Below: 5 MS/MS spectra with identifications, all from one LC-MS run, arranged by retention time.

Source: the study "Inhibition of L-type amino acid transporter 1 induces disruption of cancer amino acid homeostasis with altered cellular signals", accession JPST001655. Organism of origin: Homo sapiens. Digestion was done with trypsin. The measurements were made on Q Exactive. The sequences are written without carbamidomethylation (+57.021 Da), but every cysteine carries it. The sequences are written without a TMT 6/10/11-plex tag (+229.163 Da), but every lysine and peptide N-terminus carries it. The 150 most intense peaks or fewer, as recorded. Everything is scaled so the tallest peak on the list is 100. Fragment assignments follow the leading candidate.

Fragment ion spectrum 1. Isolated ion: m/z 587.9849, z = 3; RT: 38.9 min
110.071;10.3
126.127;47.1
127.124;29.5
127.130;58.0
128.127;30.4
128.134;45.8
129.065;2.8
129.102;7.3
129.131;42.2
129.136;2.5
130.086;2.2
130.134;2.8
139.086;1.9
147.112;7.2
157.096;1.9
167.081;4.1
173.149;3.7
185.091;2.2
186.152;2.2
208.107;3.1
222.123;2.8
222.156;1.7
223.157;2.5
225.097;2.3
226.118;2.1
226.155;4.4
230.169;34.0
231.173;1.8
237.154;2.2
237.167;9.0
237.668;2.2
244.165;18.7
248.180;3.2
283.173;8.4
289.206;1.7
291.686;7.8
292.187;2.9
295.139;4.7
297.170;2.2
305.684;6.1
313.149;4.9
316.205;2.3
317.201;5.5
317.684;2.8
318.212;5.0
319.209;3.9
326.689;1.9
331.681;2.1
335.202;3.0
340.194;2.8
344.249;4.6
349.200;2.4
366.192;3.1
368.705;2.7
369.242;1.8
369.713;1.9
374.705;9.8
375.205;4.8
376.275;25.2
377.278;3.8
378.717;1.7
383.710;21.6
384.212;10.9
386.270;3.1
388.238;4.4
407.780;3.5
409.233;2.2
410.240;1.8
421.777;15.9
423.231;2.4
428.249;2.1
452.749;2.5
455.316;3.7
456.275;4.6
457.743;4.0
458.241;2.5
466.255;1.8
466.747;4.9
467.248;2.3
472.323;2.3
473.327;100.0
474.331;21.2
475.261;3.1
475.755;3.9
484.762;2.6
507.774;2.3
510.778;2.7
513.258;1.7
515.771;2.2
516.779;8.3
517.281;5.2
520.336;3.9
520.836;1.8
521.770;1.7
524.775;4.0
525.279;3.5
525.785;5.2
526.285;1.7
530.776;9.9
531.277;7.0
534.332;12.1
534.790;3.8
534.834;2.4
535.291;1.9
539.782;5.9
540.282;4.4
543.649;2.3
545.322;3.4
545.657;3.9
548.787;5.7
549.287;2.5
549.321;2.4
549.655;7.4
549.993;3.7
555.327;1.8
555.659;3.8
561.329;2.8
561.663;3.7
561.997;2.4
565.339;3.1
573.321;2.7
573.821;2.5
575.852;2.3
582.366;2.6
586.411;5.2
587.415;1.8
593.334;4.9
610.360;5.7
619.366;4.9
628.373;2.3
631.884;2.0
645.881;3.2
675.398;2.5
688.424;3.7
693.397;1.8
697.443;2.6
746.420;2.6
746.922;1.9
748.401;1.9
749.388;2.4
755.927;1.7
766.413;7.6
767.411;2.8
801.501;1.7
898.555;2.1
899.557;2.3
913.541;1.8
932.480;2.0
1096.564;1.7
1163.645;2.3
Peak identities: y1 +K 376.275 | y2 +P 473.327 | y2²⁺ 237.167 | y5 +SQI 801.501 | y6 +P 898.555 | b1 +R 386.270 | b2²⁺ +S 237.154 | b3 +H 610.360 | b3²⁺ 305.684 | b4²⁺ +S 349.200 | y2-H2O 455.316 | y4-NH3 697.443 | b2-NH3 456.275 | b3-NH3 593.334 | b3-NH3²⁺ 297.170 | b4-H2O²⁺ 340.194 | b5-H3PO4 766.413 | b5-H3PO4²⁺ 383.710 | b7-H3PO4²⁺ 475.755 | b8-H3PO4²⁺ 539.782 | a3 582.366 | prec-H3PO4³⁺ 555.327 | int. PSQ-H2O 295.139 | int. PSQ 313.149 | immonium H 110.071 | tag ion 230.169 | reporter ion 126.127 | reporter ion 127.124 | reporter ion 127.130 | reporter ion 128.127 | reporter ion 128.134 | reporter ion 129.131 | reporter ion 129.136 | reporter ion 130.134 | tag ion+i 231.173 | y2²⁺+i 237.668 | y1+i 377.278 | b5-H3PO4²⁺+i 384.212 | y2+i 474.331 | b8-H3PO4²⁺+i 540.282 | b5-H3PO4+i 767.411 | y6+i 899.557
Putative peptide: RSHSS(ph)PSQIPK (confidence 85%) / RSHS(ph)SPSQIPK (confidence 15%)
Molecular formula: C67[13C]8H127N20[15N]2O24P | Mass error: -0.7 ppm | Order taken from the database: S7-I9

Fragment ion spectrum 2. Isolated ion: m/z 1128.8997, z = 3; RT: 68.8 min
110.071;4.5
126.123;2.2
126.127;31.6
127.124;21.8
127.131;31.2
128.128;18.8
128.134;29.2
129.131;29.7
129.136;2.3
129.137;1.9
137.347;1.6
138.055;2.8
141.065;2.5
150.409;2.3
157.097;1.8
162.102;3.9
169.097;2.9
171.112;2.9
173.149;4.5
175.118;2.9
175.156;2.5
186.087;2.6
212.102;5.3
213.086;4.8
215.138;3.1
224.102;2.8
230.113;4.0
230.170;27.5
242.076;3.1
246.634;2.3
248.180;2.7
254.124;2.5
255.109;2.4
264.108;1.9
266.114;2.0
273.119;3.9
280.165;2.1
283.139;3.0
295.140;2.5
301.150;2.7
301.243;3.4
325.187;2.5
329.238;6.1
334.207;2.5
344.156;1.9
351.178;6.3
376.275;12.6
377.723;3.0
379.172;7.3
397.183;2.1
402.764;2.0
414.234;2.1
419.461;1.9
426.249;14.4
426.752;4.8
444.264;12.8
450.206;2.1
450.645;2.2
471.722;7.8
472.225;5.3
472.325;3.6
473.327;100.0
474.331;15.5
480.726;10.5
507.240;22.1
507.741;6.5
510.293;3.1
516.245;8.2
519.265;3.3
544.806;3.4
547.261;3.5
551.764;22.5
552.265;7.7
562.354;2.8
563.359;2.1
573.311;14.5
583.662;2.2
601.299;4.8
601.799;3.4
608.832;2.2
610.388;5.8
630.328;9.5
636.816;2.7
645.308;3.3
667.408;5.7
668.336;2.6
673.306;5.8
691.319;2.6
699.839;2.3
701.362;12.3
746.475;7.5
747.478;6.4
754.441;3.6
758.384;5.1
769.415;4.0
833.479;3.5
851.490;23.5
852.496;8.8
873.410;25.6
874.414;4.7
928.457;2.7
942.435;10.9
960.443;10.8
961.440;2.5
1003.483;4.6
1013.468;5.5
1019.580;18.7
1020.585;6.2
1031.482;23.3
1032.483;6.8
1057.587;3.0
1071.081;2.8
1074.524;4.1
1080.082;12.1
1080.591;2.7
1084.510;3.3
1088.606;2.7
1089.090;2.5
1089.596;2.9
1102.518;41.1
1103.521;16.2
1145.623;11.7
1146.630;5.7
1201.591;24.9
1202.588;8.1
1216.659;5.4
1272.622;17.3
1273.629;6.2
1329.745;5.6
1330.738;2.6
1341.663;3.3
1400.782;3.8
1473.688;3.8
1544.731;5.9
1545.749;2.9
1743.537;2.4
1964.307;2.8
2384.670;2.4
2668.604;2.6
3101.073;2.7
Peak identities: y1 +K 376.275 | y2 +P 473.327 | y3 +H 610.388 | y4 +G 667.408 | y4²⁺ 334.207 | y5 +S 754.441 | y5²⁺ 377.723 | y6 +P 851.490 | y6²⁺ 426.249 | y8 +PA 1019.580 | y8²⁺ 510.293 | b1 +V 329.238 | b2 +D 444.264 | b3 +E 573.311 | b4 +G 630.328 | b5 +A 701.362 | b6 +G 758.384 | b7 +D 873.410 | b8 +S 960.443 | b9 +A 1031.482 | b10 +A 1102.518 | b11 +V 1201.591 | b12 +A 1272.622 | b15 +SGG 1473.688 | b16 +A 1544.731 | y6-H2O 833.479 | y9-H3PO4 1088.606 | y9-H3PO4²⁺ 544.806 | y10-H3PO4 1145.623 | y11-H3PO4 1216.659 | y11-H3PO4²⁺ 608.832 | y12-H3PO4 1329.745 | y13-H3PO4 1400.782 | b8-H2O 942.435 | b9-H2O 1013.468 | b10-H2O 1084.510 | a1 301.243 | a9 1003.483 | a10 1074.524 | int. PA 169.097 | int. AV 171.112 | int. GAG 186.087 | int. QT-H2O 212.102 | int. TL 215.138 | int. QT 230.113 | int. ASGG 273.119 | int. AQT-H2O 283.139 | int. AQT 301.150 | int. PSGH 379.172 | int. AQTL 414.234 | int. PAPSGH 547.261 | immonium H 110.071 | tag ion 230.170 | reporter ion 126.123 | reporter ion 126.127 | reporter ion 127.124 | reporter ion 127.131 | reporter ion 128.128 | reporter ion 128.134 | reporter ion 129.131 | reporter ion 129.136 | reporter ion 129.137 | y6²⁺+i 426.752 | y2+i 474.331 | y6+i 852.496 | b7+i 874.414 | b8+i 961.440 | y8+i 1020.585 | b9+i 1032.483 | b10+i 1103.521 | y10-H3PO4+i 1146.630 | b11+i 1202.588 | b12+i 1273.629 | y12-H3PO4+i 1330.738
Putative peptide: VDEGAGDSAAVASGGAQTLALAGS(ph)PAPSGHPK (confidence 99%)
Molecular formula: C135[13C]8H233N38[15N]2O52P | Mass error: +0.3 ppm | Order taken from the database: S13-G15, Q17-S24, P25-A26

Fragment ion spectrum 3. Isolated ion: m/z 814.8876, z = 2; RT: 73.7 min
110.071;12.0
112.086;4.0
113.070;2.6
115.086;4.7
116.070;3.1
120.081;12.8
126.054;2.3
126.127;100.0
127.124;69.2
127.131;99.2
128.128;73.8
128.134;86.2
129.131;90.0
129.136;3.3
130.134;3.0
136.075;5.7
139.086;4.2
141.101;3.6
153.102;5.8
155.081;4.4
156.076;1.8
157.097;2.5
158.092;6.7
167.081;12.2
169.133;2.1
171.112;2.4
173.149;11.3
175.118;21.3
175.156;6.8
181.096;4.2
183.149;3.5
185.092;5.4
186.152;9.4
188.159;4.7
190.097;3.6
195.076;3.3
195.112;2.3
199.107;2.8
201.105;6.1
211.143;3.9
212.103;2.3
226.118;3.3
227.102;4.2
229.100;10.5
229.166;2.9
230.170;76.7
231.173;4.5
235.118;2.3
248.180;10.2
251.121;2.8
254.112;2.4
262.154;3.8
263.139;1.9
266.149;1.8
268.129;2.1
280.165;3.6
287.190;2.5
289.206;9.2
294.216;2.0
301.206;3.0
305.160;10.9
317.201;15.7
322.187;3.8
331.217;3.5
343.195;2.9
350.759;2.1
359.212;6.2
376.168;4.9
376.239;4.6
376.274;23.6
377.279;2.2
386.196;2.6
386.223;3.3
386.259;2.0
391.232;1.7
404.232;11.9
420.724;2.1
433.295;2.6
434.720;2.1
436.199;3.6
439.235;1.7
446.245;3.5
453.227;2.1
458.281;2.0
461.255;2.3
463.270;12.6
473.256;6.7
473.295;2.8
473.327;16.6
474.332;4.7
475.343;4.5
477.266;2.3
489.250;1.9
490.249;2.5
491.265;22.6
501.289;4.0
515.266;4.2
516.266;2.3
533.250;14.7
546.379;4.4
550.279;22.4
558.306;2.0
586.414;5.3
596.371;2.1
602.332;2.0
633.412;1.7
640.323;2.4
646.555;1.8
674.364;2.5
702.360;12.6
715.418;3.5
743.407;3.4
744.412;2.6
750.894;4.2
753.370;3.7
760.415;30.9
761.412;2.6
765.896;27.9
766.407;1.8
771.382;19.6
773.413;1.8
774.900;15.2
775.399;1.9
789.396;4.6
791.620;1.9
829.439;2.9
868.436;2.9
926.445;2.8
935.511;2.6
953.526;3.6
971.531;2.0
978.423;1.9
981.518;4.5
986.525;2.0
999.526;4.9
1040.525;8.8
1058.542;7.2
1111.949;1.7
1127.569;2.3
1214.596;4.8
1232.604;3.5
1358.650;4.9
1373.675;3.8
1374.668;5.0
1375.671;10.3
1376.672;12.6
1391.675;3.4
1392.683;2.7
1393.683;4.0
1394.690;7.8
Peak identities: y1 +R 175.118 | y2 +F 322.187 | y3 +M 453.227 | y4 +P 550.279 | y6 +PL 760.415 | b1 +S 317.201 | b2 +S 404.232 | b3 +S 491.265 | b5 +PN 702.360 | y1-NH3 158.092 | y2-NH3 305.160 | y3-NH3 436.199 | y4-NH3 533.250 | y7-H3PO4 829.439 | y9-H3PO4 1040.525 | y10-H3PO4 1127.569 | y11-H3PO4 1214.596 | b2-H2O 386.223 | b3-H2O 473.256 | b6-H3PO4 771.382 | b7-H3PO4 868.436 | b8-H3PO4 981.518 | a1 289.206 | a2 376.239 | a3 463.270 | a5 674.364 | prec-H3PO4²⁺ 765.896 | int. PMF 376.168 | int. PLPM 439.235 | int. LPMF 489.250 | immonium R-NH3 112.086 | immonium F 120.081 | tag ion 230.170 | reporter ion 126.127 | reporter ion 127.124 | reporter ion 127.131 | reporter ion 128.128 | reporter ion 128.134 | reporter ion 129.131 | reporter ion 129.136 | reporter ion 130.134 | tag ion+i 231.173 | y6+i 761.412
Putative peptide: SSSPNS(ph)PLPMFR (confidence 99%)
Molecular formula: C65[13C]4H111N17[15N]O23PS | Mass error: -1.6 ppm | Order taken from the database: P4-N5, P7-L8

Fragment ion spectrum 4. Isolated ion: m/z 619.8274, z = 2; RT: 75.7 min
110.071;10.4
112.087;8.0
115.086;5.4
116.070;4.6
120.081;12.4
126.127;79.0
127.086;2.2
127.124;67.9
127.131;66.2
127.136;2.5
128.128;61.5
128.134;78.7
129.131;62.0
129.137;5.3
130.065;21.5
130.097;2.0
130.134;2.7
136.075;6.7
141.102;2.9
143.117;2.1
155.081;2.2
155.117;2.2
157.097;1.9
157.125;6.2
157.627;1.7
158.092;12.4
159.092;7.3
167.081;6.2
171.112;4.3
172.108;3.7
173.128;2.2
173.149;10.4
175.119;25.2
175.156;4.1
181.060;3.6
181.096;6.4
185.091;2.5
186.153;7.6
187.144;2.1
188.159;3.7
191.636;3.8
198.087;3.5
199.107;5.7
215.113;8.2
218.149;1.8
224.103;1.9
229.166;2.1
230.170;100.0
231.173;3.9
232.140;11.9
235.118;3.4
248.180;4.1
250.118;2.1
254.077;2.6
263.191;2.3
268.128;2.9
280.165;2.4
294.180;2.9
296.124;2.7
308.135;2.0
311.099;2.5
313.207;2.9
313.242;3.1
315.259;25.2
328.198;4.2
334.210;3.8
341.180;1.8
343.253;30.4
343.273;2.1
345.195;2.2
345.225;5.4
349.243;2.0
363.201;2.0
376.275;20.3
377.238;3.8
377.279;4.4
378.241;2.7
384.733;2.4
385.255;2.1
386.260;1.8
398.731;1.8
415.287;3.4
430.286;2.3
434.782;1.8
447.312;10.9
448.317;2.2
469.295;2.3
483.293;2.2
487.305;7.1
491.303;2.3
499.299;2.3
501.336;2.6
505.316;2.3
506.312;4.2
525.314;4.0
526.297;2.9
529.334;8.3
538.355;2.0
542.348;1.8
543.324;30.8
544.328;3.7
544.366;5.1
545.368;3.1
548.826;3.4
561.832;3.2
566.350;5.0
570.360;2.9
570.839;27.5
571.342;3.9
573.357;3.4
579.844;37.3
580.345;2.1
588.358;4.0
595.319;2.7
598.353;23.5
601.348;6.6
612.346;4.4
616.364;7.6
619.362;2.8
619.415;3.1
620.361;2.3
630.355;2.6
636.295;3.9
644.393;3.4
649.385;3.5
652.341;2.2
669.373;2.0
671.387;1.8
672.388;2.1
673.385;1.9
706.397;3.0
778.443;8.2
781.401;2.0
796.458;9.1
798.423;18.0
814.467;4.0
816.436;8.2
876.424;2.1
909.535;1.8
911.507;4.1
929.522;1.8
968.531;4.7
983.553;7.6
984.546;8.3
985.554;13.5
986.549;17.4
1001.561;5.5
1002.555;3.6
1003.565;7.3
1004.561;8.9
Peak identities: y1 +R 175.119 | y2 +G 232.140 | y3 +I 345.225 | y5 +PT 543.324 | b1 +I 343.253 | b2 +W 529.334 | y1-NH3 158.092 | y2-NH3 215.113 | y3-NH3 328.198 | y5-H2O 525.314 | y5-NH3 526.297 | y6-H3PO4 612.346 | y7-H3PO4 798.423 | b3-H3PO4 598.353 | b5-H3PO4 796.458 | b5-H2O 876.424 | b6-H3PO4 909.535 | a1 315.259 | a2 501.336 | prec-H3PO4²⁺ 570.839 | immonium R-NH3 112.087 | immonium W 159.092 | tag ion 230.170 | reporter ion 126.127 | reporter ion 127.124 | reporter ion 127.131 | reporter ion 127.136 | reporter ion 128.128 | reporter ion 128.134 | reporter ion 129.131 | reporter ion 129.137 | reporter ion 130.134 | tag ion+i 231.173 | y5+i 544.328 | prec-H3PO4²⁺+i 571.342
Putative peptide: IWS(ph)PTIGR (confidence 99%)
Molecular formula: C51[13C]4H89N13[15N]O16P | Mass error: -1.7 ppm | Order taken from the database: P4-T5

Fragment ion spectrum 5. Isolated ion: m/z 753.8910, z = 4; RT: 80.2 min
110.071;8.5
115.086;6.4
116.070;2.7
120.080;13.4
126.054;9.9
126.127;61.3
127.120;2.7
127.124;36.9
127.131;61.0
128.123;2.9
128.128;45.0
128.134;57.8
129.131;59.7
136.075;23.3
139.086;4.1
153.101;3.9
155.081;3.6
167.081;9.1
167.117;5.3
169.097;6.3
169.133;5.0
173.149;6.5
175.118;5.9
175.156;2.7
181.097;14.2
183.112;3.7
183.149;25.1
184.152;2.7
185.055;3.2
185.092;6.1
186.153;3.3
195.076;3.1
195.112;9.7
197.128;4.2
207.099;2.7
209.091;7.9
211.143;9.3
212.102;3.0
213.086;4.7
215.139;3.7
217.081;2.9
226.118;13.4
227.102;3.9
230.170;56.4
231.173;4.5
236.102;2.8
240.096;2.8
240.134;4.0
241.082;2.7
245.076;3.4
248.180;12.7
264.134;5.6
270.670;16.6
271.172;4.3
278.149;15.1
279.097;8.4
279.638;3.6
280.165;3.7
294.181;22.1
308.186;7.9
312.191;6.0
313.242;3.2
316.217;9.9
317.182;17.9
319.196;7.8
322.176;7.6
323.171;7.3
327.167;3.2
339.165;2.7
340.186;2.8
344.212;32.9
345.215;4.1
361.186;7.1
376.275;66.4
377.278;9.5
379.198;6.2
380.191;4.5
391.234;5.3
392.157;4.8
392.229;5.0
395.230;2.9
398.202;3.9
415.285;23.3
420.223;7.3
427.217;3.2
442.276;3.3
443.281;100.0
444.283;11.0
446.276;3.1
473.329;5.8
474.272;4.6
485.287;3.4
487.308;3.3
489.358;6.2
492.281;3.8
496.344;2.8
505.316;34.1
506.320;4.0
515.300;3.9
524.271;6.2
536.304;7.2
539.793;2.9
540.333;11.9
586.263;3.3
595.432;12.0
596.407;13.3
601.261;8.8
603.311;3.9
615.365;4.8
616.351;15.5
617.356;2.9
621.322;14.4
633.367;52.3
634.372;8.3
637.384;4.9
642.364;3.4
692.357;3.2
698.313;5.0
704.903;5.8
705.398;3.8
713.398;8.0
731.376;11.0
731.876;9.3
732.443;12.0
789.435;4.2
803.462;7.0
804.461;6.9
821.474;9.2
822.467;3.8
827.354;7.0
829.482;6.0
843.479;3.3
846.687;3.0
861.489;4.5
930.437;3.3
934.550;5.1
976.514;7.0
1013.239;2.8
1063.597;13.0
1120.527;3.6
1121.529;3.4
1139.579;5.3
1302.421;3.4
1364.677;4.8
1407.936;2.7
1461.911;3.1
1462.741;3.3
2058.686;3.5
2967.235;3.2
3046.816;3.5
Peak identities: y1 +K 376.275 | y2 +E 505.316 | y3 +Q 633.367 | y4 +V 732.443 | y5 +E 861.489 | y6 +D 976.514 | y7 +Y 1139.579 | y9 +PQ 1364.677 | y10²⁺ +P 731.376 | b1 +N 344.212 | b2 +V 443.281 | b3 +P 540.333 | b4 +P 637.384 | b6 +PS 821.474 | b7 +I 934.550 | b8 +E 1063.597 | y2-H2O 487.308 | y3-H2O 615.365 | y3-NH3 616.351 | y3-H2O²⁺ 308.186 | y5-H2O 843.479 | b6-H2O 803.462 | a1 316.217 | a2 415.285 | int. PS-H2O 167.081 | int. PP-CO 167.117 | int. VP-CO 169.133 | int. PL-CO 183.149 | int. PS 185.092 | int. PP 195.112 | int. VP 197.128 | int. EP-H2O 209.091 | int. PL 211.143 | int. DE-CO 217.081 | int. PQ 226.118 | int. EP 227.102 | int. DE 245.076 | int. YD 279.097 | int. VPP 294.181 | int. IEP-H2O 322.176 | int. PPQ 323.171 | int. IEP 340.186 | int. PPPS 379.198 | int. VPPP 391.234 | int. PLT(ph) 392.157 | int. PPSI 395.230 | int. PPPQ 420.223 | int. PSIE 427.217 | int. PPPSI 492.281 | int. PPSIE 524.271 | int. PLT(ph)PP 586.263 | int. PPQYD 601.261 | int. PPPSIE 621.322 | int. PPPQYD 698.313 | immonium Y 136.075 | tag ion 230.170 | reporter ion 126.127 | reporter ion 127.120 | reporter ion 127.124 | reporter ion 127.131 | reporter ion 128.123 | reporter ion 128.128 | reporter ion 128.134 | reporter ion 129.131 | int. PL-CO+i 184.152 | tag ion+i 231.173 | b1+i 345.215 | y1+i 377.278 | b2+i 444.283 | y2+i 506.320 | y3-NH3+i 617.356 | y3+i 634.372 | y10²⁺+i 731.876 | b6-H2O+i 804.461
Putative peptide: NVPPPSIEPLT(ph)PPPQYDEVQEK (confidence 99%)
Molecular formula: C128[13C]8H213N28[15N]2O44P | Mass error: +1.7 ppm | Order taken from the database: P5-S6, P9-P12, P14-Q15